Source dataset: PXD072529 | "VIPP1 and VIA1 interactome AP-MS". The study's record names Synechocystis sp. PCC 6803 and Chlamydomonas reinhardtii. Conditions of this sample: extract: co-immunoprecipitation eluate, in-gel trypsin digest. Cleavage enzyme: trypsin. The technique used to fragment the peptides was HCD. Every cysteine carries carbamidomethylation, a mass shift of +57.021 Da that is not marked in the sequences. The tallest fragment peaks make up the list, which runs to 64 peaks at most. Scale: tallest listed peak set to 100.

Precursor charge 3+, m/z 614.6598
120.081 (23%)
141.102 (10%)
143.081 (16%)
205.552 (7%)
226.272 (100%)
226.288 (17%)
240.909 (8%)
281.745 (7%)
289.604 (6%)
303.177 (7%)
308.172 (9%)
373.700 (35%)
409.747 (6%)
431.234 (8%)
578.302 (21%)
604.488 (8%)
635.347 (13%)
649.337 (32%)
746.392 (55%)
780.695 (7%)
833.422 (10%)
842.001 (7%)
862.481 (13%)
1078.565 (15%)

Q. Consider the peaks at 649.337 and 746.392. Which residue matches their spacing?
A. Subtraction gives 97.055, which matches the residue mass of proline (P) (97.053).

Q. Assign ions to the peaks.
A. {"120.08": "imm F", "143.08": "b2", "303.18": "y2", "308.17": "internal LHG", "373.70": "y6²⁺", "431.23": "y3", "578.30": "y4", "635.35": "b6", "649.34": "y5", "746.39": "y6", "833.42": "y7", "862.48": "b9", "1078.57": "b11-H2O"}

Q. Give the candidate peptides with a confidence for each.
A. AAELLHGLGFSPAFQQR, 99%

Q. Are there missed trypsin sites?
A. No missed cleavages.